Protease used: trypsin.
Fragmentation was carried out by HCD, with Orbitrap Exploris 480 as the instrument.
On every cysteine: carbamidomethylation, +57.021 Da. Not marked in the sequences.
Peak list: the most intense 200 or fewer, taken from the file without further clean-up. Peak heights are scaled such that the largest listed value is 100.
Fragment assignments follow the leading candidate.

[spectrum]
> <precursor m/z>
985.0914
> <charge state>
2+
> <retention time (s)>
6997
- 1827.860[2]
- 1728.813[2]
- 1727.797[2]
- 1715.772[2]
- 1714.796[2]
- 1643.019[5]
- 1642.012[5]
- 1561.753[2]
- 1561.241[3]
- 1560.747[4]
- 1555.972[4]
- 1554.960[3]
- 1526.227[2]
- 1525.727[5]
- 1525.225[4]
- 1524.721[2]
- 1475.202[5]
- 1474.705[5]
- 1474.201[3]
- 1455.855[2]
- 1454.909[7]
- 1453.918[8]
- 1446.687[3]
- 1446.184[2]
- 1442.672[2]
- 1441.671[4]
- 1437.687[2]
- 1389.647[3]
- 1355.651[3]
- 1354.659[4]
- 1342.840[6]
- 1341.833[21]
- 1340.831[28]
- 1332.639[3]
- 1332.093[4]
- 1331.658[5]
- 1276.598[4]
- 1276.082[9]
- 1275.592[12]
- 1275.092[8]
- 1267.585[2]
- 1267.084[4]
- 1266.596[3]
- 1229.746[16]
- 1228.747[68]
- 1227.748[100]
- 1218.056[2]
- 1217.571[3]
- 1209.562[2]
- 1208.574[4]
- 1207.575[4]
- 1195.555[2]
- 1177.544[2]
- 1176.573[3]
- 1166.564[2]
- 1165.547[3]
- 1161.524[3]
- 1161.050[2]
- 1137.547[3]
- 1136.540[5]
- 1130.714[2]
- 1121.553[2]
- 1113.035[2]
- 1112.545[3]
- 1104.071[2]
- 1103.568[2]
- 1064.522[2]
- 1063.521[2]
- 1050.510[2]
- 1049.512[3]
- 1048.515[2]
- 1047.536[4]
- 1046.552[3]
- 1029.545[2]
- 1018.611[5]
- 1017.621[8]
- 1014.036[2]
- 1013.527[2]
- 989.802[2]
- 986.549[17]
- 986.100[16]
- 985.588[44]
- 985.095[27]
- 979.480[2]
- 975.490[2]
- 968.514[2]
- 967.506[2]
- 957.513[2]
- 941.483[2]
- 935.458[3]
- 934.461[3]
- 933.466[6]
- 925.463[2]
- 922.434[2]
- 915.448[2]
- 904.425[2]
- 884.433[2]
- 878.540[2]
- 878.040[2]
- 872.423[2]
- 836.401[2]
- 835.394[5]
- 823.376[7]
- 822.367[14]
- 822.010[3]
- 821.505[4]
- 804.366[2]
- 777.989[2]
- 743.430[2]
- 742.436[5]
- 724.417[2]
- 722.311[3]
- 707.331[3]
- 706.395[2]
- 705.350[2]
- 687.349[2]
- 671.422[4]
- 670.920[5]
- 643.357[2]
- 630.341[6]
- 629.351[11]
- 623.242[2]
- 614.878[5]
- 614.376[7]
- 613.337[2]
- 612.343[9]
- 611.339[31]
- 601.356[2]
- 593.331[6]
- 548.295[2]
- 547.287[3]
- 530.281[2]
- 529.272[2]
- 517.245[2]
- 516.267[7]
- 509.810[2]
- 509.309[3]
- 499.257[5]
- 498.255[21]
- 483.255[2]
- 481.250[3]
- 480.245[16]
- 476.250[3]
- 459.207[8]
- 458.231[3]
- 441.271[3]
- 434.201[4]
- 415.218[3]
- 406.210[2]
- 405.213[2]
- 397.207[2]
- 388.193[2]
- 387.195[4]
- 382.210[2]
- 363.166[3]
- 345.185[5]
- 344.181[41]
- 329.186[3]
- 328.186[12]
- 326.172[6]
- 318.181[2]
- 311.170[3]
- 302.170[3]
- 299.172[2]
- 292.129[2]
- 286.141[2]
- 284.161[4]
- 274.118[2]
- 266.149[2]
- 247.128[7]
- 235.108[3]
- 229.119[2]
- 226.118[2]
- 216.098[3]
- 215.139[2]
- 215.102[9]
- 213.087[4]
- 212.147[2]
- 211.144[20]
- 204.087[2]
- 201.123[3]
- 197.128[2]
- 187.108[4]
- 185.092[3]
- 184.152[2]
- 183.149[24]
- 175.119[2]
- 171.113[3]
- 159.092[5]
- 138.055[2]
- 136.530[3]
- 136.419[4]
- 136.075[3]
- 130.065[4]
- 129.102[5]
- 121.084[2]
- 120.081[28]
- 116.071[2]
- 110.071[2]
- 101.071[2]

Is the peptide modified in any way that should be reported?
No reportable modification.

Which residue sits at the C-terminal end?
Arginine (R)

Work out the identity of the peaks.
- 175.119: y1 +R
- 1017.621: y8
- 509.309: y8^2
- 1227.748: y10 +PL
- 614.376: y10^2
- 1340.831: y11 +I
- 670.920: y11^2
- 1453.918: y12 +I
- 1554.960: y13 +T
- 777.989: y13^2
- 1642.012: y14 +S
- 821.505: y14^2
- 878.040: y15^2 +I
- 215.102: b2 +DV
- 328.186: b3 +I
- 415.218: b4 +S
- 516.267: b5 +T
- 629.351: b6 +I
- 742.436: b7 +I
- 397.207: b4-H2O
- 498.255: b5-H2O
- 611.339: b6-H2O
- 724.417: b7-H2O
- 187.108: a2
- 601.356: a6
- 985.095: parent^2
- 183.149: int IP-CO
- 197.128: int PV
- 201.123: int IS
- 211.144: int IP
- 215.139: int TI
- 284.161: int IST-H2O
- 302.170: int IST
- 136.075: imm(Y)
- 184.152: int IP-CO isotope
- 212.147: int IP isotope
- 329.186: b3 isotope
- 499.257: b5-H2O isotope
- 509.810: y8^2 isotope
- 612.343: b6-H2O isotope
- 614.878: y10^2 isotope
- 671.422: y11^2 isotope
- 822.010: y14^2 isotope
- 878.540: y15^2 isotope
- 985.588: parent^2 isotope
- 1228.747: y10 isotope
- 1229.746: y10 2nd isotope
- 1341.833: y11 isotope
- 1342.840: y11 2nd isotope
- 1555.972: y13 isotope
- 1643.019: y14 isotope

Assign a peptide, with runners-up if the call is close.
* DVISTIIPLPVIKELYR	0.99

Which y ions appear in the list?
y1, y8, y10, y11, y12, y13, y14 and y15.

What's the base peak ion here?
At m/z 1227.748: y10, corresponding to the last 10 residues (PLPVIKELYR), charge 1+.